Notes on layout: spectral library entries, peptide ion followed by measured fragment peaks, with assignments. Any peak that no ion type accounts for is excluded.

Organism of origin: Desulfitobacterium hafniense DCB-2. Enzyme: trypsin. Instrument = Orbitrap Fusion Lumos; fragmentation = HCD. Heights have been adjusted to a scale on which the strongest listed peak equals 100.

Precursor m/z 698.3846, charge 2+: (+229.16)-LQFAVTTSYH
110.072 ... 40 imm(H) / 136.077 ... 21 imm(Y) / 156.078 ... 100 y1+ / 230.172 ... 25 tag ion / 319.143 ... 17 y2+ / 343.257 ... 19 b1+ / 347.174 ... 10 int(QFA) / 471.318 ... 30 b2+ /
590.392 ... 11 a3+ / 618.387 ... 27 b3+ / 689.426 ... 64 b4+ / 760.498 ... 11 a5+ / 788.495 ... 36 b5+ / 972.581 ... 14 b7-H2O+ / 1077.623 ... 10 b8+
Reliability: 99%